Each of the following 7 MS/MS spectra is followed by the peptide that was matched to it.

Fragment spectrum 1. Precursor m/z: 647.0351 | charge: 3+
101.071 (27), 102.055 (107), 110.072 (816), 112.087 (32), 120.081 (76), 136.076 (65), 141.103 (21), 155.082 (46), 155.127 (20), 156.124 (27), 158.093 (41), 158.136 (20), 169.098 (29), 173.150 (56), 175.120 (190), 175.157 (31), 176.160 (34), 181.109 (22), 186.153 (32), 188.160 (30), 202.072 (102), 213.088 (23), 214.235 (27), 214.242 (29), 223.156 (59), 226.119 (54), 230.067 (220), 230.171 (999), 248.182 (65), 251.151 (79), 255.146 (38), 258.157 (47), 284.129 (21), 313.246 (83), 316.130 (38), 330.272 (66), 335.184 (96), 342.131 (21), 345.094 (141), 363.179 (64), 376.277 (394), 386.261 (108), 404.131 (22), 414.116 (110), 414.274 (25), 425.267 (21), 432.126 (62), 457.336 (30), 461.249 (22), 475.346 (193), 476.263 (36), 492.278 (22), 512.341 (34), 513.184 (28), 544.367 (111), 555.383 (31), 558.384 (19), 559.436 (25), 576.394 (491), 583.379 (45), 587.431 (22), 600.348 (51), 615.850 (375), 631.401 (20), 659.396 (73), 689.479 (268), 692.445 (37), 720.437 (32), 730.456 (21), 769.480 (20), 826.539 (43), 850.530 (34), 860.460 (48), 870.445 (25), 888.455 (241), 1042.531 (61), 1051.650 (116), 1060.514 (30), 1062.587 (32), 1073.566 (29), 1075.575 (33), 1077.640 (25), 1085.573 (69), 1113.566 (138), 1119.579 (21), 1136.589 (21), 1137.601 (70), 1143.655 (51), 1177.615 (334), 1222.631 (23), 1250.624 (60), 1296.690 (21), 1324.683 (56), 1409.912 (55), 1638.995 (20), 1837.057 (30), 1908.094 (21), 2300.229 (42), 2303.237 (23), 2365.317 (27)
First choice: (+229.16)-EDSVK(+100.02)PGAHLTVK(+229.16)
Match probability: 0.90
Peak annotations: 230.171 -> tag ion, 110.072 -> immonium H, 576.394 -> y3, 376.277 -> y1, 689.479 -> y4, 888.455 -> b5, 475.346 -> y2, 1113.566 -> b8, 1051.650 -> y8, 102.055 -> immonium E, 1085.573 -> a8, 363.179 -> int(PGAH), 1042.531 -> b7, 1250.624 -> b9, 226.119 -> int(PGA), 860.460 -> a5, 826.539 -> y5, 476.263 -> int(PGAHL), 457.336 -> y2-H2O, 870.445 -> b5-H2O, 1222.631 -> a9, 558.384 -> y3-H2O

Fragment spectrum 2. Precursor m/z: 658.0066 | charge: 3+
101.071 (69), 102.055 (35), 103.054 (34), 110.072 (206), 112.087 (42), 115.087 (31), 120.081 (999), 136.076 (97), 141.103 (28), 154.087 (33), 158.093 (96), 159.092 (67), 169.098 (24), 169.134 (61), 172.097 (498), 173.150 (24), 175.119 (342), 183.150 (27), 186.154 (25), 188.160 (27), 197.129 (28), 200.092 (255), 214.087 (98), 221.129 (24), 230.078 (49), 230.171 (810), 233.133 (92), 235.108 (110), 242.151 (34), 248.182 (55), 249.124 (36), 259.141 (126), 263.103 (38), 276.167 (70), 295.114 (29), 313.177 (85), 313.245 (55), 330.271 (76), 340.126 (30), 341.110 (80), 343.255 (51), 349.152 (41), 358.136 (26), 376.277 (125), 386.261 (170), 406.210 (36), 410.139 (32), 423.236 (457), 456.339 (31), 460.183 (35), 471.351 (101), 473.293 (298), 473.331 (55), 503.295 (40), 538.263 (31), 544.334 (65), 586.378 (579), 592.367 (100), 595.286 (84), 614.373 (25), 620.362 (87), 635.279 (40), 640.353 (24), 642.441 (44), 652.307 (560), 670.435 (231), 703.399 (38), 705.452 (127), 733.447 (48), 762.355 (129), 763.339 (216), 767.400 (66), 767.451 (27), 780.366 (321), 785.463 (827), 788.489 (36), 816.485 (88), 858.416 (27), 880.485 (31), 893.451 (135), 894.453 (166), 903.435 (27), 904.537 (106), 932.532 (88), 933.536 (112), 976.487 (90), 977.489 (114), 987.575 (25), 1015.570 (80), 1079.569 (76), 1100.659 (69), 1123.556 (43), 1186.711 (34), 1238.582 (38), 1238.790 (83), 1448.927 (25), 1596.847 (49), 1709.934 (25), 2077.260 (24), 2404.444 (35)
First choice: (+229.16)-VIK(+100.02)DFM(+15.99)IQGGDFTR
Match probability: 0.90
Peak annotations: 120.081 -> immonium F, 785.463 -> b4, 230.171 -> tag ion, 652.307 -> y6, 423.236 -> y3, 175.119 -> y1, 780.366 -> y7, 670.435 -> b3, 763.339 -> y7-NH3, 893.451 -> y8, 762.355 -> y7-H2O, 259.141 -> y2-NH3, 235.108 -> int(DF-CO), 904.537 -> a5, 158.093 -> y1-NH3, 976.487 -> y9-CH4SO, 932.532 -> b5, 595.286 -> y5, 1015.570 -> b6-CH4SO, 1079.569 -> b6, 276.167 -> y2, 101.071 -> immonium Q, 230.078 -> int(GGD), 642.441 -> a3, 1123.556 -> y10-CH4SO, 112.087 -> immonium R-NH3, 635.279 -> y6-NH3, 1238.582 -> y11-CH4SO, 263.103 -> int(DF), 249.124 -> int(FT), 406.210 -> y3-NH3, 242.151 -> int(IQ), 410.139 -> int(DFM(+15.99)), 538.263 -> y4, 295.114 -> int(FM(+15.99)), 767.451 -> b4-H2O, 358.136 -> int(QGGD), 221.129 -> int(FT-CO)

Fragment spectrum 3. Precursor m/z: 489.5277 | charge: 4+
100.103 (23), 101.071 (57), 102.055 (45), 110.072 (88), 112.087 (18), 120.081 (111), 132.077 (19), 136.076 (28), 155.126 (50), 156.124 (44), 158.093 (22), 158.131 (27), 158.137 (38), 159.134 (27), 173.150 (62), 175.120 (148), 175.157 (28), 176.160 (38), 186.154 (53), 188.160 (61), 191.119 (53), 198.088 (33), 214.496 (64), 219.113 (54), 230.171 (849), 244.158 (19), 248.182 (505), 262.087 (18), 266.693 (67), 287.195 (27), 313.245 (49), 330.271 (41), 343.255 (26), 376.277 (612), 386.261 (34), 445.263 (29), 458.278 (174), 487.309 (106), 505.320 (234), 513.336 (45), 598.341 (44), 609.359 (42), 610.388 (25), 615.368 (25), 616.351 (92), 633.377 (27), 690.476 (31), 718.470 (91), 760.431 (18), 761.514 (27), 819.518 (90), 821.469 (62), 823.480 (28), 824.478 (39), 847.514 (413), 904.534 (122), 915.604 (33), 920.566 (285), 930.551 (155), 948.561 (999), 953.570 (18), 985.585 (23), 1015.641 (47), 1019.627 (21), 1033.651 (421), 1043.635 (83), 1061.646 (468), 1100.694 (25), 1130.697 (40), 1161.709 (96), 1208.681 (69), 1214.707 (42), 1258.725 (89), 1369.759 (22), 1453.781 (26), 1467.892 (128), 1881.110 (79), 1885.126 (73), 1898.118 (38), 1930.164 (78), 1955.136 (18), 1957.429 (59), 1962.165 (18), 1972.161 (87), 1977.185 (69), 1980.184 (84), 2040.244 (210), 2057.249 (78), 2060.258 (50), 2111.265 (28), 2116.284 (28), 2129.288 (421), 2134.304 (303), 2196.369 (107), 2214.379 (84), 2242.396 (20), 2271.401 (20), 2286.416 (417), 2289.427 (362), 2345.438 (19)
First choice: (+229.16)-MK(+229.16)ETIM(+15.99)NQEK(+229.16)
Match probability: 0.99
Peak annotations: 948.561 -> b4, 230.171 -> tag ion, 376.277 -> y1, 1061.646 -> b5, 1033.651 -> a5, 847.514 -> b3, 920.566 -> a4, 505.320 -> y2, 930.551 -> b4-H2O, 487.309 -> y2-H2O, 616.351 -> y3-NH3, 718.470 -> b2, 819.518 -> a3, 1258.725 -> b7-CH4SO, 1043.635 -> b5-H2O, 1208.681 -> b6, 101.071 -> immonium Q, 102.055 -> immonium E, 690.476 -> a2, 633.377 -> y3, 615.368 -> y3-H2O, 244.158 -> y2-H2O²⁺

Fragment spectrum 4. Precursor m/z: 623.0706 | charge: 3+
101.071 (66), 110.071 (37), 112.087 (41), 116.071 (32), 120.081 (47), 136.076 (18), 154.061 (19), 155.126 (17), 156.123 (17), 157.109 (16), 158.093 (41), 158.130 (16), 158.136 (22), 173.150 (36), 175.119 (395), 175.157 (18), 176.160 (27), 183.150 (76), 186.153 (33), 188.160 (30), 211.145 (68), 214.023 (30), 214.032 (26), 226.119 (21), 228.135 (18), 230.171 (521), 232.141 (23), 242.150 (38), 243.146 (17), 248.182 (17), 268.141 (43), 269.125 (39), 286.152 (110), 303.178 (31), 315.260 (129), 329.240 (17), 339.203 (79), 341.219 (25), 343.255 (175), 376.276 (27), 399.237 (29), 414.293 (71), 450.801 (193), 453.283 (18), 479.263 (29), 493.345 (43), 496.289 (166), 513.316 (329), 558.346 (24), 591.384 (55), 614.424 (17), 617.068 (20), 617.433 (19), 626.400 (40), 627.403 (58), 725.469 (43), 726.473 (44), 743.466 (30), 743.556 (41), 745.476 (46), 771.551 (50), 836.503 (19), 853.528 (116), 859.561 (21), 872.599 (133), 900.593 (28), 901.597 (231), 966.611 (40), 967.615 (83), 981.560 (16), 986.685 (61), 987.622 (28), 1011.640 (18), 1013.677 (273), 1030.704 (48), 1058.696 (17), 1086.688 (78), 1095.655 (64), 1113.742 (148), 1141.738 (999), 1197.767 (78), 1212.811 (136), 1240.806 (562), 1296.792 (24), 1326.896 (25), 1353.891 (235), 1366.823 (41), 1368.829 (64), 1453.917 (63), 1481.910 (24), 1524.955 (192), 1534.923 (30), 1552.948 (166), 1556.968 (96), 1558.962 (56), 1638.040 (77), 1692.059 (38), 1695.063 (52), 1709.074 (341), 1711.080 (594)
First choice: (+229.16)-IAK(+229.16)EIQVIPLQR as its M+1 isotope
Match probability: 0.99
Peak annotations: 1141.738 -> b6, 1240.806 -> b7, 230.171 -> tag ion, 175.119 -> y1, 513.316 -> y4, 1013.677 -> b5, 1353.891 -> b8, 901.597 -> b4+i, 450.801 -> b4²⁺, 343.255 -> b1, 496.289 -> y4-NH3, 1113.742 -> a6, 1212.811 -> a7, 872.599 -> a4, 315.260 -> a1, 853.528 -> y7, 286.152 -> y2-NH3, 967.615 -> y8+i, 339.203 -> int(PLQ), 183.150 -> int(IP-CO), 414.293 -> b2, 211.145 -> int(IP), 101.071 -> immonium Q, 1095.655 -> y9, 627.403 -> y5+i, 771.551 -> b3, 726.473 -> y6+i, 725.469 -> y6, 158.093 -> y1-NH3, 743.556 -> a3, 112.087 -> immonium R-NH3, 966.611 -> y8, 626.400 -> y5, 242.150 -> int(IQ), 303.178 -> y2, 399.237 -> y3-NH3, 900.593 -> b4, 341.219 -> int(IQV), 558.346 -> int(AK(+229.16)E), 617.068 -> precursor-NH3³⁺, 836.503 -> y7-NH3, 228.135 -> int(QV), 157.109 -> y1-H2O

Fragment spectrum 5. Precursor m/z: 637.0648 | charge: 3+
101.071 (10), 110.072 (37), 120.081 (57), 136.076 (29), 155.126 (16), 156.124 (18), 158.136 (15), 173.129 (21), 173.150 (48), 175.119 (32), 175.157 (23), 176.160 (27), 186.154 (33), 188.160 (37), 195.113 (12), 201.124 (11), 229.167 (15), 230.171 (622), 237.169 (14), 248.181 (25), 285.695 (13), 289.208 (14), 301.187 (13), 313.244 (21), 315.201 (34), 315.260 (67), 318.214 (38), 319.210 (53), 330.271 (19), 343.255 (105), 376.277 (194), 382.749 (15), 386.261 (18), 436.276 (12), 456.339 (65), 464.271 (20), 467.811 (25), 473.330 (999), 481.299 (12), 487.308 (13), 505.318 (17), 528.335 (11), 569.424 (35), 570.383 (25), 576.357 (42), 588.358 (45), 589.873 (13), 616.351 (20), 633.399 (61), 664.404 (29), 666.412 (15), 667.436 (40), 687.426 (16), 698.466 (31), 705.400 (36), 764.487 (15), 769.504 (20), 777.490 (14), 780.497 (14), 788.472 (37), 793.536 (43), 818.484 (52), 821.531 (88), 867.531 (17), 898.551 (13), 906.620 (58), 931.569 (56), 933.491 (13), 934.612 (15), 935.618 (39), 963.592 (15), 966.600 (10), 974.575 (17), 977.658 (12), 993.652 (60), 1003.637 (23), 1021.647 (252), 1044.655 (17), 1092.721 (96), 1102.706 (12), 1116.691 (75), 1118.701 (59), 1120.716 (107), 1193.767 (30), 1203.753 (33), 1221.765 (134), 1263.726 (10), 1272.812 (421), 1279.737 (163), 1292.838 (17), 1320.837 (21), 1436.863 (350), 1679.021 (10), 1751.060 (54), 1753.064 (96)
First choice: (+229.16)-SFK(+229.16)LSVTVDPK(+229.16) as its M+1 isotope
Match probability: 0.99
Peak annotations: 473.330 -> y2, 230.171 -> tag ion, 1021.647 -> b5, 376.277 -> y1, 1221.765 -> b7, 1120.716 -> b6, 1092.721 -> a6, 821.531 -> b3, 993.652 -> a5, 906.620 -> a4, 120.081 -> immonium F, 588.358 -> y3, 793.536 -> a3, 935.618 -> b4+i, 788.472 -> y5, 1203.753 -> b7-H2O, 1193.767 -> a7, 467.811 -> b4²⁺, 1003.637 -> b5-H2O, 1320.837 -> b8, 464.271 -> b2, 974.575 -> y7, 1292.838 -> a8, 687.426 -> y4, 934.612 -> b4, 289.208 -> a1, 237.169 -> y2²⁺, 1102.706 -> b6-H2O, 436.276 -> a2

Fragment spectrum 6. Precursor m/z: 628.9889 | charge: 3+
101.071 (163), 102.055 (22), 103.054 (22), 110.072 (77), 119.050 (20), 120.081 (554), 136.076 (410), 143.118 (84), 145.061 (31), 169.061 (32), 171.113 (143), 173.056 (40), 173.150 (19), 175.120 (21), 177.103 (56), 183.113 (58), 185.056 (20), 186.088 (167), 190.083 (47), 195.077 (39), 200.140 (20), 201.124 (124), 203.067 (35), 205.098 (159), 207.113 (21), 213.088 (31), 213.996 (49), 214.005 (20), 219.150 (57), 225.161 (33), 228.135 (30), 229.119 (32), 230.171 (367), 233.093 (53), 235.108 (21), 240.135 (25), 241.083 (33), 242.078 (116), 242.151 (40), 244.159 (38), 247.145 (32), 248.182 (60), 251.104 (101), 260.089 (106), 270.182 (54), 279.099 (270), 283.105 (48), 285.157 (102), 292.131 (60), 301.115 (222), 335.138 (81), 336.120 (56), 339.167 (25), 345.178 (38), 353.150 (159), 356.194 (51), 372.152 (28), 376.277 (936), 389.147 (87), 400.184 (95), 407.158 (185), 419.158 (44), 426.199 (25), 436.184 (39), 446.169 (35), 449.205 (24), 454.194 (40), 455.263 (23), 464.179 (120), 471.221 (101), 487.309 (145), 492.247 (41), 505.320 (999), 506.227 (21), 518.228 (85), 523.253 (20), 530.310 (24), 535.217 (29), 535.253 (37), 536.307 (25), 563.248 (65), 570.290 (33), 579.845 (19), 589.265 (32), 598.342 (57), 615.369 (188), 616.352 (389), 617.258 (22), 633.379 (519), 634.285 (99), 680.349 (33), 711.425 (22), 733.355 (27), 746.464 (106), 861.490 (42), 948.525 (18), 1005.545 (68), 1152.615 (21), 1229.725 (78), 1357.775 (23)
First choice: YDGQVAVFGSDLQEK(+229.16)
Match probability: 0.99
Peak annotations: 505.320 -> y2, 376.277 -> y1, 120.081 -> immonium F, 633.379 -> y3, 136.076 -> immonium Y, 616.352 -> y3-NH3, 230.171 -> tag ion, 279.099 -> b2, 301.115 -> int(DGQ), 615.369 -> y3-H2O, 407.158 -> int(FGSD), 186.088 -> int(GQ), 101.071 -> immonium Q, 205.098 -> int(FG), 487.309 -> y2-H2O, 171.113 -> int(VA), 201.124 -> int(DL-CO), 464.179 -> b4, 242.078 -> int(GSD-H2O), 746.464 -> y4, 260.089 -> int(GSD), 285.157 -> int(GQV), 251.104 -> a2, 634.285 -> b6, 400.184 -> int(DGQV), 143.118 -> int(VA-CO), 1005.545 -> y7, 563.248 -> b5, 292.131 -> int(FGS), 219.150 -> int(VF-CO), 177.103 -> int(FG-CO), 336.120 -> b3, 270.182 -> int(VAV), 356.194 -> int(GQVA), 861.490 -> y5, 242.151 -> int(LQ), 173.056 -> int(DG), 436.184 -> a4, 244.159 -> y2-H2O²⁺, 535.253 -> a5, 446.169 -> b4-H2O, 203.067 -> int(SD), 229.119 -> int(DL), 247.145 -> int(VF), 145.061 -> int(GS), 228.135 -> int(QV), 733.355 -> b7, 102.055 -> immonium E, 617.258 -> b6-NH3, 1152.615 -> y8, 200.140 -> int(QV-CO), 185.056 -> int(SD-H2O), 948.525 -> y6

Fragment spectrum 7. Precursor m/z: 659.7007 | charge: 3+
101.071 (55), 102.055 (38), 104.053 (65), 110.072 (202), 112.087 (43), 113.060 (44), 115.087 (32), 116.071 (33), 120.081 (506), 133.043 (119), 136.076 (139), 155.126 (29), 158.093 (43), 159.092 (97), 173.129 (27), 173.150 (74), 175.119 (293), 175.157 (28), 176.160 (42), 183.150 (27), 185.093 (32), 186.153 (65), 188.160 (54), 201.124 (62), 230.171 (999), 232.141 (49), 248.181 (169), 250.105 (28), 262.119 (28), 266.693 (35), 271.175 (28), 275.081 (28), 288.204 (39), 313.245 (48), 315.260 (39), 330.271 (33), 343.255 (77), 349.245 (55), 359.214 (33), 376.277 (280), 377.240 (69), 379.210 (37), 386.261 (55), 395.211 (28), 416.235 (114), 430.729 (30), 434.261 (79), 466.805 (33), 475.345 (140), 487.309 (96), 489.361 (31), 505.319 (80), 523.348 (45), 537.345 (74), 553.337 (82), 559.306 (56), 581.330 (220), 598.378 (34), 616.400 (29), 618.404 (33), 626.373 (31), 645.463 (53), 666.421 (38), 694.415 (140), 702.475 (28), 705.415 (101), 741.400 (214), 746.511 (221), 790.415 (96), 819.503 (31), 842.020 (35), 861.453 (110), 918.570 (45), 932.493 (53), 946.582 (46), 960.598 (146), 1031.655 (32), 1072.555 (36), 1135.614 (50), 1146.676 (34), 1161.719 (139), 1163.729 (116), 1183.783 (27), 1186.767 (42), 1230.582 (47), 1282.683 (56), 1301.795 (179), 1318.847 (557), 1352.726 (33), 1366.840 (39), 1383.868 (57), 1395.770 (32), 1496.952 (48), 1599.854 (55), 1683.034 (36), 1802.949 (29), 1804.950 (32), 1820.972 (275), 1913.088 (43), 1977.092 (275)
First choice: (+229.16)-FGFIFNC(+57.02)DIK(+229.16)TR as its M+1 isotope
Match probability: 0.99
Peak annotations: 230.171 -> tag ion, 120.081 -> immonium F, 175.119 -> y1, 746.511 -> y4, 581.330 -> b3, 694.415 -> b4, 133.043 -> immonium C(cam), 553.337 -> a3, 434.261 -> b2, 377.240 -> b1, 559.306 -> y7-H2O²⁺, 1282.683 -> y8, 349.245 -> a1, 1599.854 -> y11, 1135.614 -> y7, 1230.582 -> b8, 112.087 -> immonium R-NH3, 158.093 -> y1-NH3, 666.421 -> a4, 1395.770 -> y9, 616.400 -> y3-NH3

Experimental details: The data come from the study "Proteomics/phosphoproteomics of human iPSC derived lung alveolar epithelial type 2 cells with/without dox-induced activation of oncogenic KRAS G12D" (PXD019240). Sample: Homo sapiens. Proteins were cut into peptides with trypsin. Acquisition instrument: Q Exactive HF-X. Fragment peaks have been charge-reduced to 1+ wherever their charge could be determined.